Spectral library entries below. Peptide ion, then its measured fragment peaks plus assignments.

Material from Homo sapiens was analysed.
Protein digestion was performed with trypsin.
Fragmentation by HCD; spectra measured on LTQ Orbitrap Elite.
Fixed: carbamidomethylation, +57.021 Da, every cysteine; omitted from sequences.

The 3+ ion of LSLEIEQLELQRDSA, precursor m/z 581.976
129.102/192|136.076/769|201.124/260 b2|215.138/198|229.156/211|330.164/276 int(SLE)|
344.177/231|355.162/267|425.241/204 b4-H2O|443.247/513 b4|448.211/258 y4|576.273/770 y5|
687.346/609|689.355/1000 y6|788.408/355|800.394/255 y7-H2O|818.395/747 y7|931.490/264 y8
Match confidence: 99%

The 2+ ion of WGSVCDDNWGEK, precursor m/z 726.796
120.080/47|129.102/73 y1-H2O|130.065/310|130.086/65 y1-NH3|132.080/146|133.043/101 imm(C(cam))|
136.075/38|141.102/45|144.080/29|147.113/106 y1|159.078/26|159.092/1000 imm(W)|
159.112/125 int(SV-CO)|160.075/30|170.060/311|171.092/29|187.107/28 int(SV)|199.086/53|
215.139/35|227.082/243|240.135/36|244.108/220 b2|258.143/44 y2-H2O|268.107/78|
276.063/28 int(CD)|276.156/28 y2|296.103/138|313.129/137 b3-H2O|314.111/110|331.140/271 b3|
333.178/184 y3|367.177/28|384.200/52|385.185/45|391.093/28 int(CDD)|395.169/37|
412.193/31 b4-H2O|413.183/25|416.155/27 int(DNW)|439.422/25|505.132/77 int(CDDN)|512.194/81 y8^2|
516.758/25|519.258/133 y4|589.212/24|616.272/34 y5-NH3|619.356/42|633.296/194 y5|
691.211/54|709.281/33|709.771/57|748.329/163 y6|845.366/40|863.356/257 y7|
894.518/36|917.300/30 b8-NH3|1006.362/82 y8-NH3|1023.384/633 y8|1122.444/194 y9|1132.077/26|
1209.492/158 y10|1210.477/98|1249.497/54 y11-NH3|1266.503/336 y11
Match confidence: 99%

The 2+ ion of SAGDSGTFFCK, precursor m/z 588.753
120.081/53 imm(F)|127.050/35 int(SG-H2O)|129.066/33 int(AG)|129.102/86 y1-H2O|130.086/38 y1-NH3|131.081/1000 a2|
133.043/23 imm(C(cam))|136.075/84|145.060/29 int(SG)|147.076/19|147.112/76 y1|159.076/442 b2|
159.112/23|165.102/18|173.055/36 int(GD)|198.087/21 b3-H2O|203.066/19 int(DS)|205.118/37|
216.098/79 b3|226.119/32|229.116/24|240.145/86|242.077/20 int(GDS-H2O)|244.092/49 int(AGD)|
246.108/20 int(SGT)|260.087/28 int(GDS)|288.133/30|289.133/39 y2-H2O|290.115/18 y2-NH3|307.144/314 y2|
308.106/43 int(FC)|313.111/18 b4-H2O|331.125/45 b4|372.189/21|375.165/30|382.134/20|
400.145/27 b5-H2O|414.685/24 y7-H2O^2|454.212/246 y3|472.200/24 y8-H2O^2|522.232/24|547.212/41|
551.181/38|565.223/28|579.274/19|601.279/144 y4|624.252/20|684.308/18|
694.278/25|702.326/85 y5|741.339/23 y6-H2O|759.346/180 y6|805.466/19|812.338/25|
828.368/42 y7-H2O|846.381/269 y7|903.386/21|903.885/29|935.380/18|961.403/75 y8|
1000.420/53 y9-H2O|1001.404/20 y9-NH3|1018.430/365 y9|1089.467/19 y10
Match confidence: 99%